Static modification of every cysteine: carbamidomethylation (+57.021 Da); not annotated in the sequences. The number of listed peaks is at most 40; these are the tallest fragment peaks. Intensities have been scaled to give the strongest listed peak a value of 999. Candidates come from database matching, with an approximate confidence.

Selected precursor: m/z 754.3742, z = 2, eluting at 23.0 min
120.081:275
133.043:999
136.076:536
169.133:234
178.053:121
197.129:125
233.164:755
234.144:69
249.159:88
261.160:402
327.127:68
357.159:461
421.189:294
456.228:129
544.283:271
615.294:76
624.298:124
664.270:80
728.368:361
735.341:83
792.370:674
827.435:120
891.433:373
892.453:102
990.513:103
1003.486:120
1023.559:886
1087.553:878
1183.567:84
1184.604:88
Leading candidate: FICPVVGLEM[Oxidation]NGR
Estimated probability: 99%
Could also be: -
Modified residues: oxidation on M10
Calculated mass: 1506.7323 Da
Mass error: +1.0 ppm
Share of listed intensity explained: 85%
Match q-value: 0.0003
Taxon: Homo sapiens
Ions assigned:
133.043	immonium C(cam)
1023.559	y10-CH4SO
1087.553	y10
233.164	a2
792.370	y7
357.159	CPV internal
261.160	b2
891.433	y8
728.368	y7-CH4SO
421.189	b3
120.081	immonium F
544.283	y10(2+)
169.133	PV-CO internal
456.228	CPVV internal
197.129	PV internal
624.298	y11(2+)
827.435	y8-CH4SO
990.513	y9
735.341	y6
615.294	y11-H2O(2+)

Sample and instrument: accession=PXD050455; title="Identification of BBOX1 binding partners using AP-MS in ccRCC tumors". This sample is of Homo sapiens origin. Conditions of this sample: material: cell-derived xenograft tumor; extract: HA-agarose immunoprecipitate, tryptic digest. The protein sample was treated with trypsin for digestion. Acquisition: HCD on Q Exactive HF.